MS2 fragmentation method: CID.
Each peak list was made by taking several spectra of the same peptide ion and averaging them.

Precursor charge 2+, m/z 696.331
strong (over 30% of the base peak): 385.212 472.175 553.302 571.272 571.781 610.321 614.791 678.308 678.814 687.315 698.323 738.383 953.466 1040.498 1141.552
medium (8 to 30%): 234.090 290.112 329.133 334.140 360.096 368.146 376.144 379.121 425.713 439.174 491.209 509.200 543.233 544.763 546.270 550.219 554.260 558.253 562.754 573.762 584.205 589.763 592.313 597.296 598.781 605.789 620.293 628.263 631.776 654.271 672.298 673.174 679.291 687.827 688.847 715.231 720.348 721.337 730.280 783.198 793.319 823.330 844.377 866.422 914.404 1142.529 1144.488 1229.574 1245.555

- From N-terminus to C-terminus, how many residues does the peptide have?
  13 residues.

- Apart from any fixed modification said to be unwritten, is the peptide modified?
  Nope.

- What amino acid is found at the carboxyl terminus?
  Lysine, symbol K.

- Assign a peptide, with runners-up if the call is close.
  YSTSSQQGPAHTK (0.99)

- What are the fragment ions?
  b3-H2O (334.140), y3 (385.212), b4 (439.174), y5 (553.302), y11-NH3²⁺ (562.754), y11²⁺ (571.272), y11²⁺+i (571.781), y6-H2O (592.313), y12-H2O²⁺ (605.789), y6 (610.321), y12²⁺ (614.791), b6 (654.271), parent-H2O²⁺ (687.315), parent-NH3²⁺ (687.827), y7-H2O (720.348), y7-NH3 (721.337), y7 (738.383), y8 (866.422), y9 (953.466), y10 (1040.498), y11 (1141.552), b11 (1144.488), b12 (1245.555)

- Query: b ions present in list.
  b4, b6, b11 and b12.

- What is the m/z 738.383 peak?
  m/z 738.383 = y7; the last 7 residues (QGPAHTK), charge 1+.

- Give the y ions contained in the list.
  y3, y5, y6, y7, y8, y9, y10, y11 and y12.